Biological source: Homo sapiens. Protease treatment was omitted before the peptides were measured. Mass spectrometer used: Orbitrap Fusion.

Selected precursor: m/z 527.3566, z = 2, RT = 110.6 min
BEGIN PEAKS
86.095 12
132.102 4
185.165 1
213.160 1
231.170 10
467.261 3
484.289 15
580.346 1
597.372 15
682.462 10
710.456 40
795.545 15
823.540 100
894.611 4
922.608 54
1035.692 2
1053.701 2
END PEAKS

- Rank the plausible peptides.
  RLVDLLLVL [almost certain]

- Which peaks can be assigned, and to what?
  132.102 y1, 231.170 y2, 484.289 b4, 597.372 b5, 710.456 b6, 823.540 b7, 922.608 b8, 213.160 y2-H2O, 467.261 b4-NH3, 580.346 b5-NH3, 682.462 a6, 795.545 a7, 894.611 a8, 1053.701 parent, 86.095 imm(L/I)

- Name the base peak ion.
  It is b7 at m/z 823.540: the first 7 residues (RLVDLLL), charge 1+.